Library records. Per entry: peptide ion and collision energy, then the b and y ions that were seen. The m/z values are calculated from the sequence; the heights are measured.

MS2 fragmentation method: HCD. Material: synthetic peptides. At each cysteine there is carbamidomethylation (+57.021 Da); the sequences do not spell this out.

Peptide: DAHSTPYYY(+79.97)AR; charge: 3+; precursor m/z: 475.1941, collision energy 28
<pre>
175.119 : 10 (y1)
245.096 : 2 (y3^2)
246.156 : 11 (y2)
305.135 : 7 (b6^2)
324.130 : 7 (b3)
326.628 : 11 (y4^2)
411.162 : 2 (b4)
456.686 : 3 (y6^2)
489.186 : 53 (y3)
512.210 : 27 (b5)
652.249 : 100 (y4)
772.326 : 14 (b7)
815.312 : 16 (y5)
</pre>

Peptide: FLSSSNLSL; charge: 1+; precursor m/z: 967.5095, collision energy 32
<pre>
219.134 : 16 (y2)
261.160 : 100 (b2)
332.218 : 10 (y3)
348.192 : 64 (b3)
435.224 : 15 (b4)
446.261 : 4 (y4)
522.256 : 14 (b5)
533.293 : 5 (y5)
620.325 : 4 (y6)
636.299 : 56 (b6)
707.357 : 11 (y7)
749.383 : 84 (b7)
836.415 : 10 (b8)
</pre>

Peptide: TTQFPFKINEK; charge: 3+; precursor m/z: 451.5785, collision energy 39
<pre>
147.113 : 48 (y1)
203.103 : 16 (b2)
389.727 : 5 (y6^2)
390.198 : 84 (y3)
438.253 : 62 (y7^2)
503.282 : 97 (y4)
511.787 : 4 (y8^2)
631.377 : 75 (y5)
778.446 : 68 (y6)
875.499 : 100 (y7)
1022.567 : 14 (y8)
</pre>

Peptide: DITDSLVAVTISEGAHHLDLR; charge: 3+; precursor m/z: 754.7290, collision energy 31
<pre>
175.119 : 11 (y1)
229.118 : 52 (b2)
288.203 : 100 (y2)
330.166 : 22 (b3)
403.230 : 11 (y3)
445.193 : 11 (b4)
459.749 : 7 (y8^2)
516.314 : 7 (y4)
524.270 : 4 (y9^2)
532.225 : 11 (b5)
567.786 : 17 (y10^2)
624.328 : 17 (y11^2)
645.309 : 9 (b6)
653.373 : 26 (y5)
674.852 : 35 (y12^2)
724.386 : 30 (y13^2)
759.905 : 59 (y14^2)
790.432 : 20 (y6)
809.439 : 54 (y15^2)
861.469 : 7 (y7)
865.981 : 22 (y16^2)
909.497 : 22 (y17^2)
918.490 : 33 (y8)
967.010 : 11 (y18^2)
1017.534 : 41 (y19^2)
1047.533 : 13 (y9)
1134.565 : 61 (y10)
1247.649 : 22 (y11)
1348.697 : 39 (y12)
1447.765 : 11 (y13)
1518.802 : 13 (y14)
</pre>

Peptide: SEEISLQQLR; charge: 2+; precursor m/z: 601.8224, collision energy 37
<pre>
175.119 : 16 (y1)
217.082 : 76 (b2)
288.203 : 7 (y2)
346.124 : 38 (b3)
416.262 : 12 (y3)
459.209 : 1 (b4)
544.320 : 24 (y4)
657.404 : 22 (y5)
744.436 : 100 (y6)
857.520 : 35 (y7)
986.563 : 28 (y8)
</pre>

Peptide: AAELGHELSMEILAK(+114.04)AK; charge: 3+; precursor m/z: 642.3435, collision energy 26
<pre>
143.081 : 7 (b2)
147.113 : 10 (y1)
218.150 : 9 (y2)
272.124 : 5 (b3)
322.708 : 11 (y5^2)
379.250 : 9 (y6^2)
385.208 : 3 (b4)
442.230 : 2 (b5)
454.727 : 3 (b9^2)
460.288 : 27 (y3)
520.247 : 4 (b10^2)
531.325 : 87 (y4)
584.769 : 56 (b11^2)
641.311 : 21 (b12^2)
644.409 : 100 (y5)
697.853 : 6 (b13^2)
708.331 : 5 (b7)
742.401 : 4 (y12^2)
770.911 : 7 (y13^2)
821.415 : 13 (b8)
827.453 : 7 (y14^2)
886.536 : 16 (y7)
891.975 : 15 (y15^2)
908.447 : 21 (b9)
927.493 : 6 (y16^2)
1017.576 : 3 (y8)
1039.488 : 16 (b10)
1168.530 : 69 (b11)
1281.614 : 20 (b12)
</pre>

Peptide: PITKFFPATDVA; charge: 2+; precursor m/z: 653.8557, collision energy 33
<pre>
189.123 : 32 (y2)
211.144 : 41 (b2)
304.150 : 2 (y3)
312.192 : 17 (b3)
367.715 : 2 (b6^2)
405.198 : 3 (y4)
416.242 : 7 (b7^2)
440.287 : 21 (b4)
451.760 : 22 (b8^2)
502.284 : 9 (b9^2)
559.798 : 100 (b10^2)
573.288 : 24 (y6)
587.355 : 27 (b5)
609.332 : 2 (b11^2)
720.356 : 4 (y7)
734.424 : 60 (b6)
831.476 : 3 (b7)
902.513 : 13 (b8)
1003.561 : 8 (b9)
1096.567 : 9 (y10)
1118.588 : 52 (b10)
1209.651 : 1 (y11)
</pre>

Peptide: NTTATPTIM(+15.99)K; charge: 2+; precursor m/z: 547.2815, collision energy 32
<pre>
147.113 : 10 (y1)
216.098 : 66 (b2)
294.148 : 36 (y2)
303.170 : 6 (y5^2)
317.146 : 5 (b3)
353.694 : 5 (y6^2)
388.183 : 2 (b4)
407.232 : 11 (y3)
489.230 : 2 (b5)
490.260 : 2 (y9^2)
508.280 : 6 (y4)
605.333 : 100 (y5)
706.380 : 48 (y6)
777.417 : 49 (y7)
878.465 : 58 (y8)
979.513 : 2 (y9)
</pre>

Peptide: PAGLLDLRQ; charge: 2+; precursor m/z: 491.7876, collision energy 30
<pre>
147.076 : 24 (y1)
169.097 : 41 (b2)
226.119 : 37 (b3)
303.178 : 2 (y2)
339.203 : 24 (b4)
416.262 : 63 (y3)
418.753 : 4 (b8^2)
452.287 : 5 (b5)
531.289 : 26 (y4)
567.314 : 10 (b6)
644.373 : 50 (y5)
757.457 : 12 (y6)
814.478 : 100 (y7)
885.515 : 74 (y8)
</pre>

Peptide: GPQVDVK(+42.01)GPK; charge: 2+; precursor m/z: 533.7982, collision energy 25
<pre>
147.113 : 1 (y1)
155.081 : 22 (b2)
244.166 : 4 (y2)
283.140 : 33 (b3)
301.187 : 27 (y3)
343.198 : 2 (y6^2)
382.208 : 26 (b4)
456.761 : 10 (y8^2)
471.293 : 15 (y4)
497.235 : 9 (b5)
505.287 : 36 (y9^2)
570.361 : 17 (y5)
596.304 : 5 (b6)
685.388 : 93 (y6)
766.409 : 11 (b7)
784.456 : 100 (y7)
823.431 : 3 (b8)
912.515 : 41 (y8)
</pre>

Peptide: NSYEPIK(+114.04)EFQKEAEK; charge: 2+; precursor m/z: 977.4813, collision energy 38
<pre>
147.113 : 33 (y1)
202.082 : 72 (b2)
276.155 : 13 (y2)
347.193 : 29 (y3)
365.146 : 100 (b3)
476.235 : 26 (y4)
494.188 : 13 (b4)
604.330 : 52 (y5)
625.822 : 25 (y9^2)
682.364 : 10 (y10^2)
730.891 : 41 (y11^2)
732.389 : 27 (y6)
879.457 : 50 (y7)
1008.500 : 55 (y8)
1250.638 : 48 (y9)
1363.722 : 9 (y10)
1460.774 : 75 (y11)
</pre>

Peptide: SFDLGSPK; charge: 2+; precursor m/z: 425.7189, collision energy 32
<pre>
147.113 : 12 (y1)
235.108 : 26 (b2)
244.166 : 98 (y2)
251.155 : 7 (y5^2)
331.198 : 12 (y3)
350.135 : 19 (b3)
388.219 : 21 (y4)
501.303 : 37 (y5)
616.330 : 100 (y6)
763.398 : 5 (y7)
</pre>

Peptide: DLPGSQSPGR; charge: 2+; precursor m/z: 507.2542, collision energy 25
<pre>
229.118 : 3 (b2)
393.199 : 100 (y8^2)
416.225 : 2 (y4)
544.284 : 1 (y5)
631.316 : 2 (y6)
688.337 : 3 (y7)
785.390 : 11 (y8)
</pre>